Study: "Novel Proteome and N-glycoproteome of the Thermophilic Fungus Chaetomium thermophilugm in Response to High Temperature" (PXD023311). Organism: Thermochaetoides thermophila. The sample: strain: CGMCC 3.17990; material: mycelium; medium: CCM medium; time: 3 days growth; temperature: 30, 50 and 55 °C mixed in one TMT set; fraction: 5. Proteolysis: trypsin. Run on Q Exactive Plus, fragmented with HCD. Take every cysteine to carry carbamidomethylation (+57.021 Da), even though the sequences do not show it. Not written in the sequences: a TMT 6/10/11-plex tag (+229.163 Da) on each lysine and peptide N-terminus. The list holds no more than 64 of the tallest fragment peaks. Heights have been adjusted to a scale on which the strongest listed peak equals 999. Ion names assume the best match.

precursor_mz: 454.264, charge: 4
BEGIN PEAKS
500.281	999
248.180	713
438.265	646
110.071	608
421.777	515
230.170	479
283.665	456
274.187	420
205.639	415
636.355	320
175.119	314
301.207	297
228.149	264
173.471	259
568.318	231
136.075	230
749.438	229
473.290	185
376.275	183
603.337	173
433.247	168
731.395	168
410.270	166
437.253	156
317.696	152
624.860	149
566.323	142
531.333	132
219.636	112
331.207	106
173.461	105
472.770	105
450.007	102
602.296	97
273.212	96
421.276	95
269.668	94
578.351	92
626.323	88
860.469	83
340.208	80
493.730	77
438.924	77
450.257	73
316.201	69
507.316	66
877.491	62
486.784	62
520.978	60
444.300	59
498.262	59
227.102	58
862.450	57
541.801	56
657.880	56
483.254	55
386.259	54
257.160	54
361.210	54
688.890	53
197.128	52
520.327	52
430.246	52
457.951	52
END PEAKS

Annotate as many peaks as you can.
110.07 is immonium H; 136.08 is immonium Y; 175.12 is y1; 219.64 is b2++; 227.10 is internal-PE; 230.17 is cleaved tag; 257.16 is y2-NH3; 273.21 is a1; 274.19 is y2; 283.67 is b3++; 301.21 is b1; 340.21 is b4++; 410.27 is a2; 438.27 is b2; 438.92 is b7+++; 450.01 is parent-NH3++++; 450.26 is parent-NH3++++ iso1; 473.29 is internal-KD; 483.25 is y4-NH3; 486.78 is y6++; 500.28 is y4; 566.32 is b3; 568.32 is y7++; 624.86 is y8++; 636.36 is internal-YKD; 657.88 is b7++; 688.89 is y9++; 749.44 is internal-LYKD

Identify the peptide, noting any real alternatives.
AHQLYKDPEVR, 0.99